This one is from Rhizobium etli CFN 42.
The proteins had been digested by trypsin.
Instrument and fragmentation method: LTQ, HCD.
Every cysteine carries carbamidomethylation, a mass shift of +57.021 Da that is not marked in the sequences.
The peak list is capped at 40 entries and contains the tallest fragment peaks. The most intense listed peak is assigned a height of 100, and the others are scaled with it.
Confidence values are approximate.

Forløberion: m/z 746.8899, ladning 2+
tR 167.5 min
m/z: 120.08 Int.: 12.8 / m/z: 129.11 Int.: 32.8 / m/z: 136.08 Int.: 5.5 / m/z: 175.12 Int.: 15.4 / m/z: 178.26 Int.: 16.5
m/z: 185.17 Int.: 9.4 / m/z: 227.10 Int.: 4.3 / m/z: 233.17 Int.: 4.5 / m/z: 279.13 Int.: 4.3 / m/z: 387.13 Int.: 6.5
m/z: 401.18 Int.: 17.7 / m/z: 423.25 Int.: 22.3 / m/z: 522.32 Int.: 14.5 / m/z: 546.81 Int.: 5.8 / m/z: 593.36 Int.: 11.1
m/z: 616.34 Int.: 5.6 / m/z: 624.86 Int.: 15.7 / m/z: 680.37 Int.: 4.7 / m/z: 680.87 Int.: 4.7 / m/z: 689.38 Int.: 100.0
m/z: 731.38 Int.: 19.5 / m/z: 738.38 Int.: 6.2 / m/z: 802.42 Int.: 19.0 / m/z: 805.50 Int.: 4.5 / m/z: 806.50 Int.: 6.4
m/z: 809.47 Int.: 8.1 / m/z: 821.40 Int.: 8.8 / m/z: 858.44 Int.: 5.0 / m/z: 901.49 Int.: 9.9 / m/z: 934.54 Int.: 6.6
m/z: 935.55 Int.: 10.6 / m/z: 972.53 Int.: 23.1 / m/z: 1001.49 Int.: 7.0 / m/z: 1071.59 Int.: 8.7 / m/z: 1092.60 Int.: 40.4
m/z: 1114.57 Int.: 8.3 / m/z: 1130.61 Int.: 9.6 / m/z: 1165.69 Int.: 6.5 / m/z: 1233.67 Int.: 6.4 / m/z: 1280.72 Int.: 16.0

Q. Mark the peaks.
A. 175.12 y1 | 809.47 y7 | 1092.60 y9 | 546.81 y9^2 | 624.86 y10^2 | 689.38 y11^2 | 401.18 b3 | 1001.49 b8 | 1114.57 b9 | 616.34 y10-17^2 | 680.37 y11-18^2 | 738.38 precursor-17^2 | 120.08 imm(F) | 680.87 y11-18^2+i

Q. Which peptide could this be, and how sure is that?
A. DERPWGFILFGR (very high)

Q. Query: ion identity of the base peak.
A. The annotation at m/z 689.38 is y11^2, which stands for the last 11 residues (ERPWGFILFGR), charge 2+.

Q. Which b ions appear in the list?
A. b3, b8 and b9.

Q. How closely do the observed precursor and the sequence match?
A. m/z calculated: 746.8884. Resulting error: +2.0 ppm.